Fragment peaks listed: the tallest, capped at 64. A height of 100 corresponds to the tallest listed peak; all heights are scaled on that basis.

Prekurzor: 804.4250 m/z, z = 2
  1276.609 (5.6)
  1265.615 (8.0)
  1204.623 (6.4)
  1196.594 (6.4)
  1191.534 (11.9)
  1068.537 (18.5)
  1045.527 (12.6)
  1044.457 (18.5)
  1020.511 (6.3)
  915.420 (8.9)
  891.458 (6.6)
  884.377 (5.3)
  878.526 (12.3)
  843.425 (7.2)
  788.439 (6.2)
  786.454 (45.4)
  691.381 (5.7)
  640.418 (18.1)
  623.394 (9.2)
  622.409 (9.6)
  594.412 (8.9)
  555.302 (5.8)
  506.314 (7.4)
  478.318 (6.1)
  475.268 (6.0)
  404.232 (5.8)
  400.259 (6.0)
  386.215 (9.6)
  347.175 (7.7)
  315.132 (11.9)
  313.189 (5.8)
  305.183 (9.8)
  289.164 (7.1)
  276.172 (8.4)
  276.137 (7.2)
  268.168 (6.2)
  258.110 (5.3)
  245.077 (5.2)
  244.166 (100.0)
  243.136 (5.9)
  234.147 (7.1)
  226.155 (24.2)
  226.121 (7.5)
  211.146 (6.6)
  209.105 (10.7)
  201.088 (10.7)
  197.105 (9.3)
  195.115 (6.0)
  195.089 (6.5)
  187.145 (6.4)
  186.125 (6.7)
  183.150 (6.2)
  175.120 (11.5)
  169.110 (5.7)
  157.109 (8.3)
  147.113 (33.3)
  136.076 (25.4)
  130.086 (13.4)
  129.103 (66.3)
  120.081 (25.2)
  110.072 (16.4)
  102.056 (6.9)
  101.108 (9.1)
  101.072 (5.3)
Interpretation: KFQALEAEGAYGVPK 0.99
Precursor error: -0.0 ppm
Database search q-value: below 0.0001
Species: Neurospora crassa
Peak annotations: 147.113 -> y1+, 244.166 -> y2+, 400.259 -> y4+, 691.381 -> y7+, 891.458 -> y9+, 1020.511 -> y10+, 1204.623 -> y12+, 276.172 -> b2+, 404.232 -> b3+, 475.268 -> b4+, 788.439 -> b7+, 1045.527 -> b10+, 1265.615 -> b12+, 129.103 -> y1-H2O+, 130.086 -> y1-NH3+, 226.155 -> y2-H2O+, 386.215 -> b3-H2O+, 101.108 -> a1+, 258.110 -> int(AEG), 313.189 -> int(QAL), 347.175 -> int(FQA), 101.072 -> imm. Q, 102.056 -> imm. E, 120.081 -> imm. F, 136.076 -> imm. Y

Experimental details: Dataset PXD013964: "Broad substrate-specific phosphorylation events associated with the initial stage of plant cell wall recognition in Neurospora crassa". Sample species: Neurospora crassa. Sample details: strain: FGSC 2489; genotype: wild type; medium: Vogel's salts, pre-grown on 2% sucrose; treatment: cellobiose; dose: 0.5%; time: 2 minute. Proteolysis: trypsin. Instrument used: Q Exactive.